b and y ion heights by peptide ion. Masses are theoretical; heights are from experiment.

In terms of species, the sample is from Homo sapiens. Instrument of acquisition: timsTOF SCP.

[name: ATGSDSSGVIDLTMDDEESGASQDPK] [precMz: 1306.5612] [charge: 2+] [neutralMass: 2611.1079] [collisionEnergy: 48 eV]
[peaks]
244.166; 0.20 <y2>
702.342; 1.00 <y7>
789.374; 0.99 <y8>
875.411; 0.09 <b10>
918.416; 0.75 <y9>
1335.610; 0.83 <b14>
END

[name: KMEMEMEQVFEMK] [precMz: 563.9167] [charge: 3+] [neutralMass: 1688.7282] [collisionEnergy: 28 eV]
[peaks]
278.153; 0.29 <y2>
389.185; 0.24 <b3>
407.196; 0.42 <y3>
520.226; 0.24 <b4>
521.241; 0.12 <y8++>
554.264; 0.64 <y4>
649.268; 0.35 <b5>
651.282; 0.29 <y10++>
653.333; 1.00 <y5>
780.309; 0.27 <b6>
781.324; 0.35 <y12++>
781.391; 0.70 <y6>
909.352; 0.42 <b7>
910.434; 0.31 <y7>
1041.474; 0.47 <y8>
END

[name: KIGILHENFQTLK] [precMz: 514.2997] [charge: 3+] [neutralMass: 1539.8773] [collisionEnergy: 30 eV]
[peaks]
242.186; 0.44 <b2>
260.197; 0.48 <y2>
331.721; 0.43 <b6++>
361.245; 0.35 <y3>
412.292; 0.45 <b4>
453.264; 0.76 <b8++>
489.303; 0.33 <y4>
508.762; 0.59 <y8++>
525.376; 0.43 <b5>
526.798; 0.46 <b9++>
565.304; 0.51 <y9++>
590.827; 0.50 <b10++>
621.846; 0.31 <y10++>
636.372; 0.53 <y5>
641.351; 0.61 <b11++>
650.356; 1.00 <y11++>
662.435; 0.30 <b6>
706.898; 0.43 <y12++>
750.414; 0.23 <y6>
879.457; 0.36 <y7>
905.520; 0.25 <b8>
1016.516; 0.20 <y8>
1052.589; 0.29 <b9>
1129.600; 0.09 <y9>
1180.647; 0.31 <b10>
1281.695; 0.29 <b11>
END

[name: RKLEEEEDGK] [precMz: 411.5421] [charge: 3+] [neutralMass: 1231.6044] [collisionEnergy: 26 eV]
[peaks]
285.203; 0.94 <b2>
319.161; 0.57 <y3>
393.211; 0.58 <b6++>
398.287; 0.80 <b3>
448.204; 0.96 <y4>
457.733; 0.38 <b7++>
515.246; 0.91 <b8++>
527.330; 0.69 <b4>
543.757; 0.76 <b9++>
577.246; 0.60 <y5>
656.373; 1.00 <b5>
706.289; 0.94 <y6>
785.415; 0.32 <b6>
914.458; 0.68 <b7>
END

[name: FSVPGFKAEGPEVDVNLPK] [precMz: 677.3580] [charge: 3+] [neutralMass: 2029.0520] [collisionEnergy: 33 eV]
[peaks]
235.108; 0.36 <b2>
244.166; 0.76 <y2>
357.250; 0.32 <y3>
431.229; 0.25 <b4>
471.293; 0.27 <y4>
488.250; 0.35 <b5>
505.779; 0.44 <y9++>
534.290; 0.35 <y10++>
570.361; 0.49 <y5>
685.388; 0.48 <y6>
698.378; 0.42 <y13++>
784.456; 0.19 <y7>
800.422; 0.36 <y15++>
848.949; 1.00 <y16++>
898.483; 0.72 <y17++>
913.499; 0.14 <y8>
941.999; 0.60 <y18++>
942.481; 0.36 <b18++>
1010.552; 0.21 <y9>
1020.515; 0.24 <b10>
1067.573; 0.24 <y10>
1196.616; 0.20 <y11>
END

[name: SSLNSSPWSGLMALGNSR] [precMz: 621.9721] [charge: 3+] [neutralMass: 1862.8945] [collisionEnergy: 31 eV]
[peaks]
433.215; 0.82 <y4>
489.230; 0.59 <b5>
546.299; 0.83 <y5>
576.262; 0.71 <b6>
617.337; 0.43 <y6>
644.827; 0.65 <y12++>
673.315; 1.00 <b7>
748.377; 0.44 <y7>
918.483; 0.40 <y9>
1003.448; 0.71 <b10>
1005.515; 0.46 <y10>
1116.532; 0.43 <b11>
END

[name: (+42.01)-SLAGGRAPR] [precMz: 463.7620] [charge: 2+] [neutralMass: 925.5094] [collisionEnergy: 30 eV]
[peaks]
243.134; 0.76 <b2>
314.171; 0.47 <b3>
343.209; 0.59 <y3>
371.193; 0.39 <b4>
556.331; 0.51 <y5>
584.315; 0.53 <b6>
613.353; 0.76 <y6>
655.352; 1.00 <b7>
684.390; 0.54 <y7>
752.405; 0.28 <b8>
797.474; 0.14 <y8>
END

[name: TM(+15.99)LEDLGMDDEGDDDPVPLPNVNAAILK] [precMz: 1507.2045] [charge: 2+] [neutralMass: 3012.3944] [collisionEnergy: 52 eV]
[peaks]
373.281; 0.62 <y3>
629.398; 1.00 <y6>
776.349; 0.37 <b7>
939.562; 0.60 <y9>
1149.699; 0.87 <y11>
END

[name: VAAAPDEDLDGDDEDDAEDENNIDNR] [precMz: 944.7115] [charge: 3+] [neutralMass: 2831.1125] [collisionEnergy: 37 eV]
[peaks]
242.150; 0.57 <b3>
289.162; 0.52 <y2>
313.187; 0.72 <b4>
404.189; 0.75 <y3>
495.218; 0.81 <y8++>
517.273; 0.43 <y4>
559.739; 1.00 <y9++>
631.316; 0.99 <y5>
652.771; 0.38 <y11++>
745.359; 0.64 <y6>
874.401; 0.47 <y7>
882.420; 0.83 <b9>
989.428; 0.53 <y8>
997.447; 0.52 <b10>
1054.469; 0.22 <b11>
1118.471; 0.78 <y9>
1284.523; 0.40 <b13>
END